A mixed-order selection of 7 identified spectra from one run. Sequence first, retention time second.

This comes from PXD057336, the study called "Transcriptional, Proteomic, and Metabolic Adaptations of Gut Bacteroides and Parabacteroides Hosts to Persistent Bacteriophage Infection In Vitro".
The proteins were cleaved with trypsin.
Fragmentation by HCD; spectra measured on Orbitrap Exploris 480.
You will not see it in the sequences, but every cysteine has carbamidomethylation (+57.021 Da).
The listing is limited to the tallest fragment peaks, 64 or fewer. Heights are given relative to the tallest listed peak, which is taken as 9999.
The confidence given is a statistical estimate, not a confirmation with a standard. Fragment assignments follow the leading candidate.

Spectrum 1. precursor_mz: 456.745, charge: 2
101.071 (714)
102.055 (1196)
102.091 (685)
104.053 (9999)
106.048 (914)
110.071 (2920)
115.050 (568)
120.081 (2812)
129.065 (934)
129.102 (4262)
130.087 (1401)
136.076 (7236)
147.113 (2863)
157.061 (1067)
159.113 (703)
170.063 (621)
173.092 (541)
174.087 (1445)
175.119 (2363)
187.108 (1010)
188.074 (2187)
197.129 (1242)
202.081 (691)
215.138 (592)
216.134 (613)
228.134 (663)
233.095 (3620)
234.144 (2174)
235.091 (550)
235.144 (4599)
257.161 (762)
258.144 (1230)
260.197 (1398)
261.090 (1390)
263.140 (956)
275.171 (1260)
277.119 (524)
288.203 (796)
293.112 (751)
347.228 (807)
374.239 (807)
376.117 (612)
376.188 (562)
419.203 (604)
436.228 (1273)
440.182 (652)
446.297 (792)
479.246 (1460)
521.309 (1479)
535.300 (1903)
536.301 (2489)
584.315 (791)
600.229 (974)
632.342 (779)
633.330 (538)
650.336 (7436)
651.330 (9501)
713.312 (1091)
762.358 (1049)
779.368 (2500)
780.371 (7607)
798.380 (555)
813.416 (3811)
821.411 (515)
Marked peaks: 147.113 is y1 +K, 275.171 is y2 +Q, 374.239 is y3 +V, 521.309 is y4 +F, 813.416 is y6 +YE, 263.140 is b2 +VY, 129.102 is y1-H2O, 130.087 is y1-NH3, 257.161 is y2-H2O, 258.144 is y2-NH3, 632.342 is y5-H2O, 633.330 is y5-NH3, 235.144 is a2, 376.188 is internal EFV, 440.182 is internal YEF, 101.071 is immonium Q, 102.055 is immonium E, 120.081 is immonium F, 136.076 is immonium Y
Possible peptides:
1. VYEFVQK - near certain, 99%
Likely interfering peptide: MEDVNFR, charge 2, m/z 455.71; its peaks: 175.119 is y1, 261.090 is b2, 376.117 is b3, 436.228 is y3, 535.300 is y4, 779.368 is y6
RT: 48.6 min

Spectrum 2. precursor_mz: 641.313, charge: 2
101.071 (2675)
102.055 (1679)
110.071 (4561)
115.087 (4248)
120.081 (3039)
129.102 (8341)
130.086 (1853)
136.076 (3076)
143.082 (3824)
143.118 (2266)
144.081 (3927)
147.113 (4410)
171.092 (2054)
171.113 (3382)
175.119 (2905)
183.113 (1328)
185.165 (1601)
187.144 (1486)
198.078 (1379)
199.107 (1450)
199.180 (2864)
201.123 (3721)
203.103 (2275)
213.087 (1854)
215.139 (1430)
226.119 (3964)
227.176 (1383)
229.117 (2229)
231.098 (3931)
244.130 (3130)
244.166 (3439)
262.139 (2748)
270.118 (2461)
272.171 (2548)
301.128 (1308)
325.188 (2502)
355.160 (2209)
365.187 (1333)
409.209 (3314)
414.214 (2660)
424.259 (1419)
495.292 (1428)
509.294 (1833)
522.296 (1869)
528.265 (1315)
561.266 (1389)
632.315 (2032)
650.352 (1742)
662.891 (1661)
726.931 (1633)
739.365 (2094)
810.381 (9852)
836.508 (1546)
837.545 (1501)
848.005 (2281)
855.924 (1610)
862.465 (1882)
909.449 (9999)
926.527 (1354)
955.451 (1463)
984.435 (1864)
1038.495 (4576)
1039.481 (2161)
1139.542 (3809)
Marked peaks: 147.113 is y1 +K, 262.139 is y2 +D, 409.209 is y3 +F, 522.296 is y4 +L, 650.352 is y5 +Q, 810.381 is y6 +C, 909.449 is y7 +V, 1038.495 is y8 +E, 1139.542 is y9 +T, 143.082 is b2 +AA, 244.130 is b3 +T, 129.102 is y1-H2O, 130.086 is y1-NH3, 561.266 is y9-H2O(2+), 226.119 is b3-H2O, 355.160 is b4-H2O, 115.087 is a2, 101.071 is immonium Q, 102.055 is immonium E, 120.081 is immonium F
Possible peptides:
1. AATEVCQLFDK - near certain, 99%
RT: 63.7 min

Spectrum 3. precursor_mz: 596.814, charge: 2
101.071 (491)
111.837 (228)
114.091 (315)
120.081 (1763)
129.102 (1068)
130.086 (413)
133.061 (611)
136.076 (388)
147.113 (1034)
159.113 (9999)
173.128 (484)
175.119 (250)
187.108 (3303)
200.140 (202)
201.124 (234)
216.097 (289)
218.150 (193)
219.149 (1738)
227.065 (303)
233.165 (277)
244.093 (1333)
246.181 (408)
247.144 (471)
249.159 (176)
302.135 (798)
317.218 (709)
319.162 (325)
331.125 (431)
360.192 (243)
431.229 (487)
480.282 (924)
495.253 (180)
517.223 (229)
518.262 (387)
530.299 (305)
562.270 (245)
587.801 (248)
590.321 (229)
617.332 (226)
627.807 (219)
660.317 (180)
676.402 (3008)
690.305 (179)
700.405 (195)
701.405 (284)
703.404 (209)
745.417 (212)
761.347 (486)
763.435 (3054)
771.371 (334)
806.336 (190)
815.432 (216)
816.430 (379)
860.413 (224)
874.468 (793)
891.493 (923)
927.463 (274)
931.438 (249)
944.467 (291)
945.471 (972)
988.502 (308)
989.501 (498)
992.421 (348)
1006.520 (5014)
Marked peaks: 147.113 is y1 +K, 246.181 is y2 +V, 317.218 is y3 +A, 480.282 is y4 +Y, 676.402 is y6 +PV, 763.435 is y7 +S, 891.493 is y8 +Q, 1006.520 is y9 +D, 187.108 is b2 +SV, 302.135 is b3 +D, 517.223 is b5 +QS, 129.102 is y1-H2O, 130.086 is y1-NH3, 745.417 is y7-H2O, 874.468 is y8-NH3, 988.502 is y9-H2O, 989.501 is y9-NH3, 495.253 is y9-NH3(2+), 159.113 is a2, 216.097 is internal QS, 244.093 is internal DQ, 331.125 is internal DQS, 360.192 is internal PVY, 431.229 is internal PVYA, 530.299 is internal PVYAV, 101.071 is immonium Q, 136.076 is immonium Y
Possible peptides:
1. SVDQSPVYAVK - near certain, 99%
RT: 48.7 min

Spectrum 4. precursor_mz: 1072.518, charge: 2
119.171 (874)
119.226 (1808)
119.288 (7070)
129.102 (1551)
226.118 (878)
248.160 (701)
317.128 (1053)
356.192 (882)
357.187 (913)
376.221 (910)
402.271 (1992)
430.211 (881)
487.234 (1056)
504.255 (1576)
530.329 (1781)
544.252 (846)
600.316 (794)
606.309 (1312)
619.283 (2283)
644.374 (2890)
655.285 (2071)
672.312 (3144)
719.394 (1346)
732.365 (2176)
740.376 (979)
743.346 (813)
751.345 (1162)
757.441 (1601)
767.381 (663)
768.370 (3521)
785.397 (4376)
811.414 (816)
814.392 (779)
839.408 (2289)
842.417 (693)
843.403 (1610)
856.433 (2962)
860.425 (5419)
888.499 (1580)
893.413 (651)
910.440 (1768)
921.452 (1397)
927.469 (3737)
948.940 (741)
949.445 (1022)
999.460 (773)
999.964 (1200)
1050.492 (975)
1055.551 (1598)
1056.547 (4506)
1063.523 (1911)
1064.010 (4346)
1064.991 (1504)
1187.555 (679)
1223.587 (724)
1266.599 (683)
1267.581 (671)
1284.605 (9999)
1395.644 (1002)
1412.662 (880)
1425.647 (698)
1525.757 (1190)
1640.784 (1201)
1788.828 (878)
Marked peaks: 248.160 is y2 +TK, 376.221 is y3 +Q, 606.309 is y5 +TE, 719.394 is y6 +I, 921.452 is y8 +SD, 1050.492 is y9 +E, 1187.555 is y10 +H, 1284.605 is y11 +P, 1412.662 is y12 +Q, 1525.757 is y13 +L, 1640.784 is y14 +D, 357.187 is b4, 504.255 is b5 +F, 619.283 is b6 +D, 732.365 is b7 +L, 860.425 is b8 +Q, 1223.587 is b11 +PHE, 1425.647 is b13 +SD, 948.940 is b17(2+), 999.460 is b18(2+) +T, 129.102 is y1-H2O, 1266.599 is y11-H2O, 1267.581 is y11-NH3, 1395.644 is y12-NH3, 487.234 is b5-NH3, 842.417 is b8-H2O, 843.403 is b8-NH3, 1063.523 is p-H2O(2+), 1064.010 is p-NH3(2+), 226.118 is internal QP, 949.445 is b17(2+) isotope, 999.964 is b18(2+) isotope
Possible peptides:
1. GGNKFDLQPHESDITEQTK - near certain, 99%
RT: 47.8 min

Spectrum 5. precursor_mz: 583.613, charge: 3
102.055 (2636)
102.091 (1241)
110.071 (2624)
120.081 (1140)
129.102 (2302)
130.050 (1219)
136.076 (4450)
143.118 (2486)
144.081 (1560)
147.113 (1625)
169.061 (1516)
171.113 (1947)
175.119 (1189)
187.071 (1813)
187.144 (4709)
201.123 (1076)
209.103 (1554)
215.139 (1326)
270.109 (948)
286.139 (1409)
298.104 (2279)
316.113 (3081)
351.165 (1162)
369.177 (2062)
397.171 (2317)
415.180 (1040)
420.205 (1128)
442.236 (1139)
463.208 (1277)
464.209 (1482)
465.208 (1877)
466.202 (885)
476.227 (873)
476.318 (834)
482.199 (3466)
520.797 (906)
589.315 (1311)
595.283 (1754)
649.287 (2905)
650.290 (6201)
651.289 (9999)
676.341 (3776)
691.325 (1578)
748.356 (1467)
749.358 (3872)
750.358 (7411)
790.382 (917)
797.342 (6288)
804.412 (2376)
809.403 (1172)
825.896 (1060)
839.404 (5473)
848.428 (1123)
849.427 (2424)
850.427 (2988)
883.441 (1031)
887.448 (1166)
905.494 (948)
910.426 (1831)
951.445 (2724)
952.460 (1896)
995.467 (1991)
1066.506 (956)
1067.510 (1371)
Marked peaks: 147.113 is y1 +K, 442.236 is y4 +HSA, 589.315 is y5 +F, 676.341 is y6 +S, 839.404 is y7 +Y, 420.205 is y7(2+), 1067.510 is y9 +DI, 209.103 is b2 +HA, 482.199 is b5 +SGE, 595.283 is b6 +L, 797.342 is b8 +SD, 910.426 is b9 +I, 129.102 is y1-H2O, 201.123 is y2-NH3, 102.055 is immonium E, 110.071 is immonium H, 120.081 is immonium F, 136.076 is immonium Y
Possible peptides:
1. HASGELSDIYSFHSAK - near certain, 99%
RT: 52.4 min

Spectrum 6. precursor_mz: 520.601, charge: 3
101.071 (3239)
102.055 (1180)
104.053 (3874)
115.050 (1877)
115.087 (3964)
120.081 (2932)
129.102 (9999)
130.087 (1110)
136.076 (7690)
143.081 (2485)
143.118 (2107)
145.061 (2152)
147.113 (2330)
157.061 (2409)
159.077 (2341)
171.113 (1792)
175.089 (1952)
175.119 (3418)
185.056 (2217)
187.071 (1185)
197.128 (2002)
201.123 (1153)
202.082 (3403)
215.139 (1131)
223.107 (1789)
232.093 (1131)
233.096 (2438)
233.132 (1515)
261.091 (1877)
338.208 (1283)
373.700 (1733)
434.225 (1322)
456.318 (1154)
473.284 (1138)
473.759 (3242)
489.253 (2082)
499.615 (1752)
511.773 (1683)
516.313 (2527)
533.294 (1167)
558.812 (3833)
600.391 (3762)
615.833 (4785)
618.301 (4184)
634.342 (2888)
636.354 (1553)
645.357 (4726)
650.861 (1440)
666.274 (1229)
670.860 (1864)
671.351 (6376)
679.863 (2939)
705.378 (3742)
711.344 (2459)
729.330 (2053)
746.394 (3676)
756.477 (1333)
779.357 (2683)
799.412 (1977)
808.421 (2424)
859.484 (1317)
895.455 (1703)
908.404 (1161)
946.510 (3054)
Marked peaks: 175.119 is y1 +R, 489.253 is y3 +WQ, 618.301 is y4 +E, 746.394 is y5 +K, 373.700 is y5(2+), 859.484 is y6 +I, 946.510 is y7 +S, 473.759 is y7(2+), 558.812 is y9(2+) +GL, 615.833 is y10(2+) +N, 679.863 is y11(2+) +Q, 202.082 is b2 +SN, 670.860 is y11-H2O(2+), 671.351 is y11-NH3(2+), 185.056 is b2-NH3, 101.071 is immonium Q, 102.055 is immonium E
Possible peptides:
1. SNQNGLSIKEWQR - near certain, 99%
Likely interfering peptide: SGSYEEVLR, charge 2, m/z 520.26; its peaks: 145.061 is b2, 232.093 is b3, 516.313 is y4, 645.357 is y5, 808.421 is y6, 895.455 is y7
RT: 49.7 min

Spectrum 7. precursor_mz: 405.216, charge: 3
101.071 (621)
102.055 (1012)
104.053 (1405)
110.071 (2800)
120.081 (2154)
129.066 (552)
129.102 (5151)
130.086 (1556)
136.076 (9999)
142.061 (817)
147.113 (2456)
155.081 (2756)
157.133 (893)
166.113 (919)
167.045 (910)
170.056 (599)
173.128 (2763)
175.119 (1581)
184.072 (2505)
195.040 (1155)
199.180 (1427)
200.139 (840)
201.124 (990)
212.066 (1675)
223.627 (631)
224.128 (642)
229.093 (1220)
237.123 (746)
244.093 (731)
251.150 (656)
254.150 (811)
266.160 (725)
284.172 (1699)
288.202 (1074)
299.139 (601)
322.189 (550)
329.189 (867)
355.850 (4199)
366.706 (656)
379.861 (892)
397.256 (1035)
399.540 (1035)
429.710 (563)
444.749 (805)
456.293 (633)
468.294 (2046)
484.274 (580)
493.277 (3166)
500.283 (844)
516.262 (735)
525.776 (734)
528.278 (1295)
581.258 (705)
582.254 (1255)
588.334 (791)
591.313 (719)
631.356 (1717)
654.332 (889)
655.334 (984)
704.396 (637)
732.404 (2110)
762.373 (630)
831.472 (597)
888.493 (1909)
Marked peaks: 147.113 is y1 +K, 284.172 is y2 +H, 397.256 is y3 +L, 468.294 is y4 +A, 631.356 is y5 +Y, 732.404 is y6 +T, 366.706 is y6(2+), 831.472 is y7 +V, 888.493 is y8 +G, 444.749 is y8(2+), 493.277 is y9(2+) +P, 329.189 is y9(3+), 229.093 is b2 +NN, 129.102 is y1-H2O, 130.086 is y1-NH3, 266.160 is y2-H2O, 484.274 is y9-H2O(2+), 212.066 is b2-NH3, 399.540 is p-NH3(3+), 155.081 is internal PG, 173.128 is internal VT-CO, 201.124 is internal VT, 251.150 is internal LH, 254.150 is internal PGV, 322.189 is internal ALH, 110.071 is immonium H, 136.076 is immonium Y
Possible peptides:
1. NNPGVTYALHK - near certain, 99%
RT: 41.8 min